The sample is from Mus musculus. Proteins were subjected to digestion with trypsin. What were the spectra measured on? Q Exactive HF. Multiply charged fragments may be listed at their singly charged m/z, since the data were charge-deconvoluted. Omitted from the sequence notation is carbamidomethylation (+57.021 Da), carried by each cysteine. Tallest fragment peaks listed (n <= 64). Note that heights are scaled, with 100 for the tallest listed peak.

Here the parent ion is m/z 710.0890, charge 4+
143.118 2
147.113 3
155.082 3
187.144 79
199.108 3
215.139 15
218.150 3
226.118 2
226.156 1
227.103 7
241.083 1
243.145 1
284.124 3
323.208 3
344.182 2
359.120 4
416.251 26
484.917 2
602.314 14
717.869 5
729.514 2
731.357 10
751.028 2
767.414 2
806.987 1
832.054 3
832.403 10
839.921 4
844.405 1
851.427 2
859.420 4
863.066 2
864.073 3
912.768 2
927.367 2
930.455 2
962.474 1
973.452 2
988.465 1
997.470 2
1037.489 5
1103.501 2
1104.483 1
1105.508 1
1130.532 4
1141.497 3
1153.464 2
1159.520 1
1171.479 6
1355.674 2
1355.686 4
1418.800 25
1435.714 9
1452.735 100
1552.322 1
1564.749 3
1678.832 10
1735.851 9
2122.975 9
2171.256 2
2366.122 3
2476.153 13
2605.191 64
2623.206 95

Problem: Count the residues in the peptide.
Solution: Number of residues: 26.

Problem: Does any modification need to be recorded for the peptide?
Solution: No modification to report.

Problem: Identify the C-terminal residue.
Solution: K, that is, lysine.

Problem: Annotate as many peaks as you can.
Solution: 1452.735 y14; 2623.206 y24; 187.144 a2; 2605.191 y24-H2O; 416.251 y4; 215.139 b2; 602.314 y6; 2476.153 y23-H2O; 731.357 y7; 1678.832 y16; 1435.714 y14-NH3; 1735.851 y17; 2122.975 y20; 227.103 internal PE; 717.869 y14-H2O++; 1130.532 y11; 1355.686 y13; 859.420 y8; 839.921 y16++; 1564.749 y15-NH3; 1141.497 b10-H2O; 218.150 y2; 199.108 internal PT; 323.208 internal PPK; 832.054 y23+++; 155.082 internal GP; 284.124 internal EGP; 147.113 y1; 997.470 y19++; 484.917 y14+++; 912.768 y25+++; 930.455 y9; 344.182 b3; 973.452 b8; 751.028 y21+++; 243.145 internal NK; 844.405 b7; 226.156 internal PK; 1159.520 b10; 988.465 y19-H2O++

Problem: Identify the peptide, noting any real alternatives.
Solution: TLEENKEEEGPEPPKAEAQEGEPTAK - very high

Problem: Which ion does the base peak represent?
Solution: Peak m/z 1452.735 -> y14: the last 14 residues (PPKAEAQEGEPTAK), charge 1+.

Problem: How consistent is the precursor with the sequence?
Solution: m/z calculated: 710.0885. Resulting error: +0.7 ppm.